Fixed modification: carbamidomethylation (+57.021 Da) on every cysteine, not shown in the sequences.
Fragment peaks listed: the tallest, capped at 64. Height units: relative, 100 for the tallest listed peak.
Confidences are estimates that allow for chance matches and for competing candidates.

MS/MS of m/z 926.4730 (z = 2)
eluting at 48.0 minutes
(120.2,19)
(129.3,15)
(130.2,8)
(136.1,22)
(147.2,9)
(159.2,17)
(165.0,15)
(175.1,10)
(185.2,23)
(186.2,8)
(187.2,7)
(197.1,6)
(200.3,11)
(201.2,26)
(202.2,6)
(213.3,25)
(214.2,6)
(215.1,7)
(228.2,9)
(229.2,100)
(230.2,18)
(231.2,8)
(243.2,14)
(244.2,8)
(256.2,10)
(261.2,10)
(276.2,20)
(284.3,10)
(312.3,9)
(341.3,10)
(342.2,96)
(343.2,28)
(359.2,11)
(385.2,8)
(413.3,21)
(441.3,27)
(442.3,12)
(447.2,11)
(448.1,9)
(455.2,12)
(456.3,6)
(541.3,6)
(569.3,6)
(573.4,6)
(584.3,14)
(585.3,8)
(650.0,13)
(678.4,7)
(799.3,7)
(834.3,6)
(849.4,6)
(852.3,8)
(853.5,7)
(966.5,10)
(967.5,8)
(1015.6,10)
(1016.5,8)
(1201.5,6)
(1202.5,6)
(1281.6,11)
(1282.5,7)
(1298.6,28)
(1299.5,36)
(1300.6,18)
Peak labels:
y1 147.2
y3 447.2
y4 584.3
y6 799.3
y8 1015.6
y9 1201.5
y10 1298.6
y10^2 650.0
b2 229.2
b3 342.2
b4 441.3
y10-17 1281.6
a2 201.2
a4 413.3
immonium W 159.2
y8 iso1 1016.5
y10-17 iso1 1282.5
ID: VEIVLPWTDNTHNWK [0.95]
Modified residues: none; Monoisotopic mass: 1850.9315 Da; Error: -0.0 ppm; Share of listed intensity explained: 43%; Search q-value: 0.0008; Residues whose order the peaks leave open: V1-E2, T8-D9, N10-T11, N13-W14

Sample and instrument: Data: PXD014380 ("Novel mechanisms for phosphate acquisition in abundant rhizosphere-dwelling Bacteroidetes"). In terms of species, the sample is from Flavobacterium sp. 316. Recorded for this sample: strain: DSM2064 (UW101); treatment: phosphate replete; dose: 1.4 mM KH2PO4; medium: Minimal A medium with glucose. Digested with trypsin. MS/MS acquired on Orbitrap Fusion ETD. The fragment scans are low resolution (about ±0.5 m/z).